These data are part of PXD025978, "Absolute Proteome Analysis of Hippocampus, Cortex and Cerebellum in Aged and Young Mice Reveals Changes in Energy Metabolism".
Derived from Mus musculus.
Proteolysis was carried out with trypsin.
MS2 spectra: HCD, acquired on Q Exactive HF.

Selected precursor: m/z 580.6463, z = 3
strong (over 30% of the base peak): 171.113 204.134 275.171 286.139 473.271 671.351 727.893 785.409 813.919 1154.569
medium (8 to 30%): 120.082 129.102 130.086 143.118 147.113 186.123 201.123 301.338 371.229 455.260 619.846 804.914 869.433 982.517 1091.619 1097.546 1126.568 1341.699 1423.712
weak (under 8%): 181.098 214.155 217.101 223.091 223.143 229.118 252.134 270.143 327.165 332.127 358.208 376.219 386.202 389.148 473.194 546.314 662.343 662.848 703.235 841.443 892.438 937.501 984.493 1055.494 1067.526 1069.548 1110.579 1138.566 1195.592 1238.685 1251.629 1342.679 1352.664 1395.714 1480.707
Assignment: LGDICFSLRYVPTAGK - 90%
Theoretical neutral mass: 1738.9076 Da
Error: +5.4 ppm
Share of listed intensity explained: 76%
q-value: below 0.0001
Measured neutral mass: 1738.917 Da
Stretches of unproven order: S7-V11
Fragment annotation: 147.113 y1 +K, 204.134 y2 +G, 275.171 y3 +A, 376.219 y4 +T, 473.271 y5 +P, 1091.619 y10, 546.314 y10 2+, 1238.685 y11 +F, 619.846 y11 2+, 1341.699 y12 +C, 671.351 y12 2+, 727.893 y13 2+ +I, 785.409 y14 2+ +D, 813.919 y15 2+ +G, 171.113 b2 +LG, 286.139 b3 +D, 129.102 y1-H2O, 130.086 y1-NH3, 186.123 y2-H2O, 358.208 y4-H2O, 455.260 y5-H2O, 662.343 y12-H2O 2+, 804.914 y15-H2O 2+, 143.118 a2, 201.123 internal SL, 217.101 internal IC, 229.118 internal DI, 252.134 internal PTA-H2O, 270.143 internal PTA, 327.165 internal PTAG, 332.127 internal DIC, 389.148 internal GDIC, 120.082 imm(F), 662.848 y12-H2O 2+ isotope